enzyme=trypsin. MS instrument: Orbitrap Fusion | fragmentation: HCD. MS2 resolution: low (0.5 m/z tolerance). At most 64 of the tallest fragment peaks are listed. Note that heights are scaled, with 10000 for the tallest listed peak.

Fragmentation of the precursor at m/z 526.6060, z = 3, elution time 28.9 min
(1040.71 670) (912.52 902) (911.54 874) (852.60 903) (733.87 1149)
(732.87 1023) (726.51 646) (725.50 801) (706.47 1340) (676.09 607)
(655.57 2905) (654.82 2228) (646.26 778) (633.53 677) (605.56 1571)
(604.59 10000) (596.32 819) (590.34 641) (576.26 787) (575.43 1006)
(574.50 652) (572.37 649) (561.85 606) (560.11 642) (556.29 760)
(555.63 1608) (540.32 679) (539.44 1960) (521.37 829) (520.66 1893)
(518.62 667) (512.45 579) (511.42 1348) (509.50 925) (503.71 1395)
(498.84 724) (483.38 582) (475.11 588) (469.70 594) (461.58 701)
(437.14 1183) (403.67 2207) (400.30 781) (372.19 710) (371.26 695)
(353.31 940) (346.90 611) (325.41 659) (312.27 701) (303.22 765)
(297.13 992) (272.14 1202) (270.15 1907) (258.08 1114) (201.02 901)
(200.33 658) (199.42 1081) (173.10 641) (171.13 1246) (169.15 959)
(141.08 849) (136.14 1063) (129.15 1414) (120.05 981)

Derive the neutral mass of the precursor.
1576.796 Da = 3 × (m/z − 1.00728).

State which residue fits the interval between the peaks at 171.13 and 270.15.
Spacing 99.02 -> valine (V), residue mass 99.07.

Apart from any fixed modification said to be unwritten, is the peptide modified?
Modifications to report: none.

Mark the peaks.
604.59 = y12++, 654.82 = y13++, 539.44 = y5 or b6, 270.15 = b3, 555.63 = y11++, 706.47 = b8-H2O, 171.13 = b2, 437.14 = y13+++, 732.87 = y15++, 575.43 = b13-H2O++, 353.31 = b4-H2O, 911.54 = y9, 521.37 = b6-H2O or y5-H2O, 725.50 = y7, 312.27 = y2, 371.26 = b4

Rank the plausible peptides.
1. LGVTPAQGEGEGAVHR | 0.99

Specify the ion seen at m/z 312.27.
That peak, m/z 312.27, is y2: the last 2 residues (HR), charge 1+.

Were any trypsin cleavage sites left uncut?
Zero missed sites.